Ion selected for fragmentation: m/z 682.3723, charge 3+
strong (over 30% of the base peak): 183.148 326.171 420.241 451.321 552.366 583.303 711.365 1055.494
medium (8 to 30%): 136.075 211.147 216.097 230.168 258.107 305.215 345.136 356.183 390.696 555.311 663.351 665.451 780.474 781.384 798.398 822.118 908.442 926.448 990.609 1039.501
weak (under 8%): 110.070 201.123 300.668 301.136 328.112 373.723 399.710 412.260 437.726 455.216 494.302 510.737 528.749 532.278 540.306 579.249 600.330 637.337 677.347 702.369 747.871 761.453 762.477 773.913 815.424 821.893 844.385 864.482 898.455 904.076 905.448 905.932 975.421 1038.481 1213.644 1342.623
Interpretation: [TMTpro]-DYQSQEPLDLTK[TMTpro] - 99%
PTMs: a TMTpro tag on the N-terminus and a TMTpro tag on K12
Molecular formula: C78[13C]14H147N17[15N]4O30
Error: -1.1 ppm
Intensity explained: 66%
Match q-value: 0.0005
Protein: Cordon-bleu protein-like 1 (COBLL1, Q53SF7)
Taxon: Homo sapiens
Observed mass: 2044.095 Da
Peak labels: y(2) (552.366); y(1) (451.321); b(3) (711.365); b(2) (583.303); b(1) (420.241); b(6) (1055.494); int(PLD) (326.171); int(QS) (216.097); y(3) (665.451); b(4) (798.398); y(4) (780.474); y(6) (990.609); b(5) (926.448); whole tag (305.215); immonium Y (136.075); b(4)-NH3 (781.384); b(5)-H2O (908.442); int(QE) (258.107); a(2) (555.311); a(5) (898.455); b(6)-NH3 (1038.481); y(4)-H2O (762.477)

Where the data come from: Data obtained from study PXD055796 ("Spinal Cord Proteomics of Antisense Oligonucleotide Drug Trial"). Species of origin: Homo sapiens. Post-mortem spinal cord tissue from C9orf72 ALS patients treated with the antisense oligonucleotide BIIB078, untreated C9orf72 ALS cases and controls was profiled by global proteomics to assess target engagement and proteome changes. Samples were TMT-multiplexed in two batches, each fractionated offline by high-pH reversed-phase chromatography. Conditions of this sample: run type: fraction series; material: spinal cord tissue; extract: high-pH reversed-phase peptide fraction; fraction: 60. The proteins were cleaved with trypsin. Which instrument and fragmentation? Orbitrap Astral and HCD.